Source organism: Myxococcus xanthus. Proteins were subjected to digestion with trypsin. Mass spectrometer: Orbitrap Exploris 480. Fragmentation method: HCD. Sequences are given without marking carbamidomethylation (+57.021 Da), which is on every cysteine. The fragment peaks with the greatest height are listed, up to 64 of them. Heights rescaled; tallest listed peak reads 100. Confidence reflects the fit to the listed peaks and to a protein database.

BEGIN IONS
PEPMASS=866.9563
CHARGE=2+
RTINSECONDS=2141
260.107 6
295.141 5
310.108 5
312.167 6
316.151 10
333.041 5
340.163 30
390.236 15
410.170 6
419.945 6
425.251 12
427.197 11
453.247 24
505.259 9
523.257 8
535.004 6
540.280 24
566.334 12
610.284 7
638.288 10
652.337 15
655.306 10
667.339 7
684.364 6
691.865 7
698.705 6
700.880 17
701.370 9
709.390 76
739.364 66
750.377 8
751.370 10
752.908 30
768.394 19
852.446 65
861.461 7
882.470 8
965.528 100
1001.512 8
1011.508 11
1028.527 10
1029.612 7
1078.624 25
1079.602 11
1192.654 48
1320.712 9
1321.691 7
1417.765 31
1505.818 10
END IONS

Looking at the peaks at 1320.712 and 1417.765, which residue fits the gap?
The gap equals 97.053 and corresponds to proline (P), which has a residue mass of 97.053.

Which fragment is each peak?
390.236: y4, 505.259: y5, 652.337: y6, 739.364: y7, 852.446: y8, 965.528: y9, 1078.624: y10, 1192.654: y11, 1320.712: y12, 1417.765: y13, 709.390: y13^2, 752.908: y14^2, 316.151: b3, 655.306: b6, 768.394: b7, 700.880: y13-NH3^2, 523.257: b5-H2O, 638.288: b6-NH3, 750.377: b7-H2O, 751.370: b7-NH3, 340.163: int. PQN, 427.197: int. SPQN, 453.247: int. PQNI, 566.334: int. PQNIL

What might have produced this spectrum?
DISPQNILISFDGSVK
ID confidence: near certain
Also possible: none

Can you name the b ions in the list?
b3, b6 and b7.

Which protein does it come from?
Protein kinase (BHS09_12420, A0AAE6FYS5), residues 147 to 162 (other genes whose proteins hold it: 1).

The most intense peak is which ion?
m/z 965.528 is due to y9, that is, the last 9 residues (LISFDGSVK), charge 1+.